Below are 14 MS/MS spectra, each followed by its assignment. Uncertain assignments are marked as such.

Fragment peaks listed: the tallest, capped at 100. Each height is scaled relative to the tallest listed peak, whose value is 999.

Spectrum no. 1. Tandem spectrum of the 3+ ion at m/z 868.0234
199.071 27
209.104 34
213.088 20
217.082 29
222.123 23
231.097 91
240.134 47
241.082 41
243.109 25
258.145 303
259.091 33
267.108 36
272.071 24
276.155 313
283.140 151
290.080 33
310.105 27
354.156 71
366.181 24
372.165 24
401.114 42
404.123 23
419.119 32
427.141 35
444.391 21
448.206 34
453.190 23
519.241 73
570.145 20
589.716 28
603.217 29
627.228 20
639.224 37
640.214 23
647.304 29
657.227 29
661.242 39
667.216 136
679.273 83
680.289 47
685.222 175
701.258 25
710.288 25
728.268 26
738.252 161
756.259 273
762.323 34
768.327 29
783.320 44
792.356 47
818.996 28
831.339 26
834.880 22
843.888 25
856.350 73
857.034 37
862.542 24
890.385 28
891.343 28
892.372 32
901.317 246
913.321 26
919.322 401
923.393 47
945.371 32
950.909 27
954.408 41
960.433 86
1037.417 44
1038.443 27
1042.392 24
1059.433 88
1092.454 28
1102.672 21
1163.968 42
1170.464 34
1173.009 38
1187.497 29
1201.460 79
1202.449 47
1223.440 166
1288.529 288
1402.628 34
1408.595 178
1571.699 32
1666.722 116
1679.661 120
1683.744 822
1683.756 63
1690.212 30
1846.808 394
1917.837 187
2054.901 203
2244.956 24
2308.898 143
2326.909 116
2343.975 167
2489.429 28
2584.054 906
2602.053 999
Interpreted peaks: none
Candidate: no peptide assigned
Measured neutral mass: 2601.048 Da

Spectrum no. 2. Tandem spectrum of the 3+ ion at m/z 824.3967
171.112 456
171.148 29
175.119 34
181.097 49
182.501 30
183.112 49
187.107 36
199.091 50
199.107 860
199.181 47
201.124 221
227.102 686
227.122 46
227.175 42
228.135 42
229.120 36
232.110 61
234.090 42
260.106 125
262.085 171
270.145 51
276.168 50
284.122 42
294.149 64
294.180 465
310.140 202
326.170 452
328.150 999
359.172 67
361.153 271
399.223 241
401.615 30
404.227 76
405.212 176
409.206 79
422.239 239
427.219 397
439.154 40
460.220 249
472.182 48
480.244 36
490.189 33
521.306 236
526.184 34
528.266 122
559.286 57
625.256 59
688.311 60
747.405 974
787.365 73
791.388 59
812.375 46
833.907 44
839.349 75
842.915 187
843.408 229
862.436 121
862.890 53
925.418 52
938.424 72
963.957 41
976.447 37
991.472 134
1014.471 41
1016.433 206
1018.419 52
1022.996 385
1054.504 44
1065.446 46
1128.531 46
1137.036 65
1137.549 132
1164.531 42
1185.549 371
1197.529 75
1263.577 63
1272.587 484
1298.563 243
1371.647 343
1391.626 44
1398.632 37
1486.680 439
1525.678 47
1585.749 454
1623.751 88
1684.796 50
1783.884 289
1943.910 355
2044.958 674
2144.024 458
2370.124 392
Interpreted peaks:
- y2 +FK, 294.180
- y3 +Q, 422.239
- y4 +V, 521.306
- y6 +PE, 747.405
- y7 +D, 862.436
- y8 +E, 991.472
- y9 +H(+57.02), 1185.549
- y10 +S, 1272.587
- y11 +V, 1371.647
- y12 +D, 1486.680
- y13 +V, 1585.749
- y14 +V, 1684.796
- y14++, 842.915
- y15 +V, 1783.884
- y16 +C(+57.02), 1943.910
- y17 +T, 2044.958
- y17++, 1022.996
- y18 +V, 2144.024
- y19++ +E, 1137.036
- y20 +P, 2370.124
- b2 +TP, 199.107
- b3 +E, 328.150
- b4 +V, 427.219
- b5 +T, 528.266
- b7 +C(+57.02)V, 787.365
- b15++, 862.890
- y2-H2O, 276.168
- y3-H2O, 404.227
- y3-NH3, 405.212
- y14-H2O++, 833.907
- y16-NH3++, 963.957
- y17-NH3++, 1014.471
- y19-NH3++, 1128.531
- b2-H2O, 181.097
- b3-H2O, 310.140
- b4-H2O, 409.206
- a2, 171.112
- a4, 399.223
- int. VT-H2O, 183.112
- int. VS, 187.107
- int. VT, 201.124
- int. PE, 227.102
- int. VQ, 228.135
- int. EV, 229.120
- int. C(+57.02)V-CO, 232.110
- int. TC(+57.02)-CO, 234.090
- int. C(+57.02)V, 260.106
- int. TC(+57.02), 262.085
- int. PEV, 326.170
- int. C(+57.02)VV, 359.172
- int. VTC(+57.02), 361.153
- int. H(+57.02)ED, 439.154
- int. VTC(+57.02)V, 460.220
Candidate: TPEVTC(+57.02)VVVDVSH(+57.02)EDPEVQFK, favoured
Measured neutral mass: 2470.168 Da

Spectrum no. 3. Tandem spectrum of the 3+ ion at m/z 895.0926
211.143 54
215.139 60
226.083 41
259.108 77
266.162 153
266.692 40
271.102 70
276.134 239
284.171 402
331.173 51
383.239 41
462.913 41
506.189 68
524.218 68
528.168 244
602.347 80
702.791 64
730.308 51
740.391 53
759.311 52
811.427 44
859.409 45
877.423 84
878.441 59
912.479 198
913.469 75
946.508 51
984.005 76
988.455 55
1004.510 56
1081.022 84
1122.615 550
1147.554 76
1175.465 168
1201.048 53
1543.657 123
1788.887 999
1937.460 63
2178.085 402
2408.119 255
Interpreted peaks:
- y2 +HK, 284.171
- y3 +V, 383.239
- y6 +EDI, 740.391
- y7 +A, 811.427
- y8 +T, 912.479
- y10 +PL, 1122.615
- y20, 2178.085
- y22 +DD, 2408.119
- b2 +FQ, 276.134
- b4 +DD, 506.189
- b9++, 524.218
- b10 +Q, 1175.465
- y2-H2O, 266.162
- y16-H2O++, 878.441
- y20-NH3++, 1081.022
- b2-NH3, 259.108
- b14-H2O, 1543.657
- int. PL, 211.143
- int. LT, 215.139
Candidate: FQDDPDGLHQLDGTPLTAEDIVHK with a sodium ion in place of a proton (+21.982 Da) (unlocalised), uncertain
Measured neutral mass: 2682.256 Da

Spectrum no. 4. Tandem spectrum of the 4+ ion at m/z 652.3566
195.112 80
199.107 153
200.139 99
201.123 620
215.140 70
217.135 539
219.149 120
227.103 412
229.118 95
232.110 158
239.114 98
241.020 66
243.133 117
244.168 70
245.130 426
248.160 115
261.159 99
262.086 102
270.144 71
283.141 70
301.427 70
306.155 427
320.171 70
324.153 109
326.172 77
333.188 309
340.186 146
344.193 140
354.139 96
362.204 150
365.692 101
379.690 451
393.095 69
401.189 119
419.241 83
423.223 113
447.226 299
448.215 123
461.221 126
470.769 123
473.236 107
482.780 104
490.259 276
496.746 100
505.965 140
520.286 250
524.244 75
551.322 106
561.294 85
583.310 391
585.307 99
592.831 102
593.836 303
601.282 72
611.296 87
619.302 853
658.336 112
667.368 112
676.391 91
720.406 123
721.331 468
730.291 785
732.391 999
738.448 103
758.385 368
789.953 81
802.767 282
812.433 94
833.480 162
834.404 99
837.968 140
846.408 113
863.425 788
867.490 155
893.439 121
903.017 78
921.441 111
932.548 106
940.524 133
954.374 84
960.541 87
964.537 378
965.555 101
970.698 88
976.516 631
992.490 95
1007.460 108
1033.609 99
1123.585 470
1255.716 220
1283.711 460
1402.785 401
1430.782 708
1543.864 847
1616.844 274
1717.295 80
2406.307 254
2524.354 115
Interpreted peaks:
- y2 +TK, 248.160
- y3 +N, 362.204
- y4 +Q, 490.259
- y5 +E, 619.302
- y6 +I, 732.391
- y7 +M, 863.425
- y8 +L, 976.516
- y9 +F, 1123.585
- y20, 2406.307
- y20+++, 802.767
- b2 +SI, 201.123
- y3-H2O, 344.193
- y4-NH3, 473.236
- y7-NH3, 846.408
- int. PPE, 324.153
- int. PEV, 326.172
- int. PPEV, 423.223
- int. PPEVK, 551.322
Candidate: SIPPEVKFNKPFVFLMIEQNTK, probable
Modified residues: none
Chemical formula: C123H192N28O32S
Mass error: -0.2 ppm
Backbone bonds with an ion: 9 of 21
Measured neutral mass: 2605.397 Da

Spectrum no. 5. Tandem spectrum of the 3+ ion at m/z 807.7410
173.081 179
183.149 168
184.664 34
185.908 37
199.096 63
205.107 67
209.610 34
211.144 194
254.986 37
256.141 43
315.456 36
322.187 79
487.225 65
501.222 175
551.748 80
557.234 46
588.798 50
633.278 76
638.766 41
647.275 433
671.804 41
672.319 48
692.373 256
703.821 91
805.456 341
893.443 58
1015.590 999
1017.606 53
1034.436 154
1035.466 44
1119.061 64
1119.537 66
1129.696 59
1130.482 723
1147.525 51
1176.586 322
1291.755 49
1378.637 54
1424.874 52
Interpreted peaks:
- y2 +FR, 322.187
- y6, 692.373
- y7 +L, 805.456
- y9 +PI, 1015.590
- y11 +YL, 1291.755
- y19++, 1119.061
- b9++, 501.222
- b10 +E, 1130.482
- b11++ +Y, 647.275
- b12++ +L, 703.821
- b10-NH3++, 557.234
- b11-NH3++, 638.766
- int. LP-CO, 183.149
- int. LP, 211.144
Candidate: IANDNSLNHEYLPILGLAEFR plus a sodium ion in place of a proton (+21.982 Da), site not determined, uncertain
Measured neutral mass: 2420.201 Da

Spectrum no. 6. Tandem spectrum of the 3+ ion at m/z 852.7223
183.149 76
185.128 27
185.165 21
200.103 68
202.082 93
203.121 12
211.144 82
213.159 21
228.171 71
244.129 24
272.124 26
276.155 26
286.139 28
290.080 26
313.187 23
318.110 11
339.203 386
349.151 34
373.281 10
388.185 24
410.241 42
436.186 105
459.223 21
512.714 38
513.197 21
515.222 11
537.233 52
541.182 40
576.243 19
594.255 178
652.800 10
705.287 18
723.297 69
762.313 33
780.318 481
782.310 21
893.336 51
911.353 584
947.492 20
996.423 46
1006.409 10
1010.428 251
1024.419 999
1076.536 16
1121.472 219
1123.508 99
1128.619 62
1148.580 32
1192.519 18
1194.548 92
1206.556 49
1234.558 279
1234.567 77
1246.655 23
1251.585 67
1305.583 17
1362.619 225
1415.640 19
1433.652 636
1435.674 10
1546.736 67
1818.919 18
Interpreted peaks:
- y2 +EK, 276.155
- y3 +C(+57.02), 436.186
- y4 +T, 537.233
- y5 +G, 594.255
- y6 +E, 723.297
- y7 +G, 780.318
- y9 +VM, 1010.428
- y10 +L, 1123.508
- y11 +A, 1194.548
- b4, 541.182
- b9, 1024.419
- b9++, 512.714
- b10 +P, 1121.472
- b11 +L, 1234.558
- b12 +Q, 1362.619
- b13 +A, 1433.652
- b14 +L, 1546.736
- y5-H2O, 576.243
- y6-H2O, 705.287
- y7-H2O, 762.313
- y12-NH3, 1305.583
- y12-H2O++, 652.800
- b9-H2O, 1006.409
- b13-H2O, 1415.640
- a9, 996.423
- a11, 1206.556
- int. LP-CO, 183.149
- int. AL, 185.128
- int. LV-CO, 185.165
- int. QA, 200.103
- int. LP, 211.144
- int. LV, 213.159
- int. C(+57.02)E, 290.080
- int. LQA, 313.187
- int. MGE, 318.110
- int. PLQ, 339.203
- int. PLQA, 410.241
Candidate: C(+39.99)YPHPGSELPLQALVMGEGTC(+57.02)EK, favoured
Measured neutral mass: 2555.145 Da

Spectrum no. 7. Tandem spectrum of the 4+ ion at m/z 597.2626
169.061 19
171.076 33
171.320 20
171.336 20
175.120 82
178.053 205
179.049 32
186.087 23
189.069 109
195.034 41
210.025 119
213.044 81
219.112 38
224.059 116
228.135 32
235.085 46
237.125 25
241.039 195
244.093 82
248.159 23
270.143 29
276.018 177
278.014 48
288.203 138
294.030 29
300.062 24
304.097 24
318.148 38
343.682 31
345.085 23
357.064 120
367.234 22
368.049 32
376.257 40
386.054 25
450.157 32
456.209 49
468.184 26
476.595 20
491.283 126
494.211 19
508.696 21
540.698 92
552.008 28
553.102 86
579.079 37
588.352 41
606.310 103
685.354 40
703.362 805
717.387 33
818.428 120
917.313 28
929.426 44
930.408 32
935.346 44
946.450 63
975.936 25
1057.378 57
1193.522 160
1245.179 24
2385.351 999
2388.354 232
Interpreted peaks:
- y2 +TK, 248.159
- y3 +K, 376.257
- y4 +D, 491.283
- y5 +N(+0.98), 606.310
- y6 +P, 703.362
- y8 +QD, 946.450
- b2 +GM, 189.069
- b3 +D, 304.097
- y6-H2O, 685.354
- y8-NH3, 929.426
- prec++, 1193.522
- int. GGA, 186.087
- int. PN(+0.98)DK, 456.209
Candidate: GMDSC(+57.02)KGDSGGAFAVQDPN(+0.98)DKTK, probable
Modified residues: carbamidomethylation on C5 and deamidation on N19
Chemical formula: C96H152N28O39S2
Mass error: +0.0 ppm
Backbone bonds with an ion: 8 of 22
Measured neutral mass: 2385.021 Da

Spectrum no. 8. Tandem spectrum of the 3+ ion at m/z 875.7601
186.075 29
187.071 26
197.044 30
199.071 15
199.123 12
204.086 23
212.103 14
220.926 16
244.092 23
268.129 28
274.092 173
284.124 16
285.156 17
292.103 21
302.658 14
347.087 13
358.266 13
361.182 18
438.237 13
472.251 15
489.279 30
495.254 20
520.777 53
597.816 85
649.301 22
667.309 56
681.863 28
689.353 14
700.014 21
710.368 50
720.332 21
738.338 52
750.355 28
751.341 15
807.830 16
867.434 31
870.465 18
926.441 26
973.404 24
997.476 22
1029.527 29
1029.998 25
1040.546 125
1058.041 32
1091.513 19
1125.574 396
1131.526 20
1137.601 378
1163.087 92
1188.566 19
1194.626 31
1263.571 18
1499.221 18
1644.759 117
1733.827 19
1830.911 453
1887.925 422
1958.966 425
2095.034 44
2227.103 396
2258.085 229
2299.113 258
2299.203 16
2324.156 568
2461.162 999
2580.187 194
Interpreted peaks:
- y3 +GER, 361.182
- y4 +K, 489.279
- y8, 870.465
- y10 +P(+15.99)G, 1040.546
- y10++, 520.777
- y11 +P, 1137.601
- y12 +G, 1194.626
- y12++, 597.816
- y14++ +PA, 681.863
- y15++ +G, 710.368
- y19, 1733.827
- y19++, 867.434
- y20 +P, 1830.911
- y21 +G, 1887.925
- y22 +A, 1958.966
- y23++ +V, 1029.527
- y24++ +G, 1058.041
- y26++ +PP(+15.99), 1163.087
- b2 +GE, 187.071
- b3 +G, 244.092
- b8, 667.309
- b9 +A, 738.338
- b16, 1263.571
- y4-NH3, 472.251
- b8-H2O, 649.301
- b9-H2O, 720.332
- int. GGP, 212.103
- int. GPP(+15.99), 268.129
- int. QGV, 285.156
- int. PP(+15.99)GVA, 438.237
- int. PP(+15.99)GVAG, 495.254
Candidate: GEGGPP(+15.99)GVAGPP(+15.99)GGSGPAGPP(+15.99)GPQGVKGER, favoured
Measured neutral mass: 2624.258 Da

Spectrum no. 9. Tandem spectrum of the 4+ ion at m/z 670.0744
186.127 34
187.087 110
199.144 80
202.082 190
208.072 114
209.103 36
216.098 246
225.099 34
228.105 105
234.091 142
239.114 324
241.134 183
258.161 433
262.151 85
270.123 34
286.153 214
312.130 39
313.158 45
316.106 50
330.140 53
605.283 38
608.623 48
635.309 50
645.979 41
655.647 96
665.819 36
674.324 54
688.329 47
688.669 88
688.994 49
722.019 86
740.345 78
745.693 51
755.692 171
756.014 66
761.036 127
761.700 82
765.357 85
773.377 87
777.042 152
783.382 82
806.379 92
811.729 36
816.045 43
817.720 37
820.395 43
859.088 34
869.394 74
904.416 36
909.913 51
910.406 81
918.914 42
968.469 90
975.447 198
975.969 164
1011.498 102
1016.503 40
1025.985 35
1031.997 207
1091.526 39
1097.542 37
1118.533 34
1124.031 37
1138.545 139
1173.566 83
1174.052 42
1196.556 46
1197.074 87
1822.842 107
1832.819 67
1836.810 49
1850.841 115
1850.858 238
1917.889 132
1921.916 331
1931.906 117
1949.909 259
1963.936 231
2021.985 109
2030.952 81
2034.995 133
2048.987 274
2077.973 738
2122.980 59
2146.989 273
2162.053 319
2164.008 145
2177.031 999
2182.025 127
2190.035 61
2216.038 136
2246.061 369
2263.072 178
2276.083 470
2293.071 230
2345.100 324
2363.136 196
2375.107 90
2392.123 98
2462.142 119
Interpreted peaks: none
Candidate: unassigned
Measured neutral mass: 2676.268 Da

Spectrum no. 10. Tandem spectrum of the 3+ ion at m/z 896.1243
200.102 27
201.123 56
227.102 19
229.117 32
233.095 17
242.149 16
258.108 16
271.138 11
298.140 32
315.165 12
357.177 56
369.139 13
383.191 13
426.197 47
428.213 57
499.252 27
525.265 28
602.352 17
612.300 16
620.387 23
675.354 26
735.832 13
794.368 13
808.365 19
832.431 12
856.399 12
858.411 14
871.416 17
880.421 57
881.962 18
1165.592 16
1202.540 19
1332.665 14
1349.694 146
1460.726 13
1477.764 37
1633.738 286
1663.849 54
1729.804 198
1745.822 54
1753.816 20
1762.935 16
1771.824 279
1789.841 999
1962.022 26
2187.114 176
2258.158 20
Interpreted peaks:
- y17++, 880.421
- b17, 1663.849
- b17++, 832.431
- b18 +V, 1762.935
- b18++, 881.962
- y17-H2O++, 871.416
Candidate: GGLNLTAVTVAAENNHTVAFLGTSDGR with an M+1 precursor, outside chance or GAISYDSSDQTALYIRMLGDVRVR, outside chance
Measured neutral mass: 2685.351 Da (M+1 peak)

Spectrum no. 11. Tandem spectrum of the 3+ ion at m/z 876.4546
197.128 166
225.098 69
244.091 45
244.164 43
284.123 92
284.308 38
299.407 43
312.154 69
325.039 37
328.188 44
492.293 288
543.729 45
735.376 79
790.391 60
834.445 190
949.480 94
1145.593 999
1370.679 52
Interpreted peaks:
- y4, 492.293
- y6 +QN(+0.98), 735.376
- y7 +V, 834.445
- y8 +D, 949.480
- y10 +PV, 1145.593
- int. PV, 197.128
- int. NE, 244.091
- int. PVD, 312.154
Candidate: VGKNEAVLEWDQLPVDVQN(+0.98)GFIR, uncertain
Measured neutral mass: 2626.342 Da

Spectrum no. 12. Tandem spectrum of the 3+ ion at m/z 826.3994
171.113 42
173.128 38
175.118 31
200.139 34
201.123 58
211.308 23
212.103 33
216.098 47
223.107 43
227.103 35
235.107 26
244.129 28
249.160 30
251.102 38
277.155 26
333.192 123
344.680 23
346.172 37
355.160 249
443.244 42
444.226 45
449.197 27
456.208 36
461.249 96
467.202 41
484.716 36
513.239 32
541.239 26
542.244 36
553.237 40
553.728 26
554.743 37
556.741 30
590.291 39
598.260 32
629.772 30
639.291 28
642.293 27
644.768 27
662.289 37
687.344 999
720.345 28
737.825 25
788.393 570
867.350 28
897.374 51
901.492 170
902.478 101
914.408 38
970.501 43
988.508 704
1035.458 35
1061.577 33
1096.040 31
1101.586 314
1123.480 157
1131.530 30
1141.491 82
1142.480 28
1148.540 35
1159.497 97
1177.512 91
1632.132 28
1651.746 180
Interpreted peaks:
- y2 +WK, 333.192
- y3 +Q, 461.249
- y4 +E, 590.291
- y5 +P, 687.344
- y6 +T, 788.393
- y7 +L, 901.492
- y8 +S, 988.508
- y9 +L, 1101.586
- y18++, 1131.530
- b2 +QS, 216.098
- b6++, 449.197
- b7++ +A, 484.716
- y3-NH3, 444.226
- y8-H2O, 970.501
- b9-H2O++, 554.743
- b10-H2O++, 598.260
- int. LS-CO, 173.128
- int. LS, 201.123
- int. SY-CO, 223.107
- int. PE, 227.103
- int. YA, 235.107
- int. YL-CO, 249.160
- int. SY, 251.102
- int. YL, 277.155
- int. PEQ, 355.160
- int. TPEQ, 456.208
- int. PEQW, 541.239
Candidate: QSNNK(+162.05)YAASSYLSLTPEQWK, probable
Modified residues: a hexose on K5
Chemical formula: C109H165N27O39
Mass error: +0.2 ppm
Backbone bonds with an ion: 11 of 19
Measured neutral mass: 2476.176 Da

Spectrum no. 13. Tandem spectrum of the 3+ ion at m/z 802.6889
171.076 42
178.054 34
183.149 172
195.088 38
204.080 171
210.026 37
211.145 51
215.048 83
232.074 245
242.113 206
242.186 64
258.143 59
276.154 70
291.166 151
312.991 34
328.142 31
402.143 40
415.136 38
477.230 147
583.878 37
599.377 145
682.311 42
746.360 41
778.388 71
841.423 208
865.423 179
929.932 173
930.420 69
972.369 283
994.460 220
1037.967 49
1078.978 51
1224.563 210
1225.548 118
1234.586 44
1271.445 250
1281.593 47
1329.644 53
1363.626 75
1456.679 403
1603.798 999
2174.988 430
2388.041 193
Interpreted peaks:
- y3 +GSK, 291.166
- y5 +GE, 477.230
- y8 +STL, 778.388
- y9 +S, 865.423
- y10 +E, 994.460
- y14, 1456.679
- y18++, 929.932
- y21 +TSQ, 2174.988
- b2 +AC(+57.02), 232.074
- y21-H2O++, 1078.978
- b4-H2O, 402.143
- a2, 204.080
Candidate: AC(+57.02)TSQGC(+57.02)GKPITEESSTLGEGSK with a sodium ion in place of a proton (+21.982 Da) (unlocalised), uncertain
Measured neutral mass: 2405.045 Da

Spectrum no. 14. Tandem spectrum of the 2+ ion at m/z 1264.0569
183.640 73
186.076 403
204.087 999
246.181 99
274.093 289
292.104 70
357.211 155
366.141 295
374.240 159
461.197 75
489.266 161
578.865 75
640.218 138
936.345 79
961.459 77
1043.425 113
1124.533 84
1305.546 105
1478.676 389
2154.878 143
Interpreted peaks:
- y2 +VK, 246.181
- y3 +Q, 374.240
- y8, 961.459
- y9 +Y, 1124.533
- y12 +PWA, 1478.676
- b10, 936.345
- y3-NH3, 357.211
Candidate: SGAGTEDSAC(+57.02)IPWAYYSTVDQVK with a sodium ion in place of a proton (+21.982 Da) (unlocalised), uncertain
Measured neutral mass: 2526.099 Da

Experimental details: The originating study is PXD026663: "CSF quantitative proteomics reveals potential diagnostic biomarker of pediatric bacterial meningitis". This sample is of Homo sapiens origin. CSF 50 ul, RapigestSF denaturation, DTT reduction, IAM alkylation, overnight trypsin digestion, desalting; nanoLC (EASY-nLC 1000) Q Exactive Plus, 120 min gradient, DDA HCD. Digested with trypsin. Fragments with a clear isotope pattern were recalculated as singly charged ions.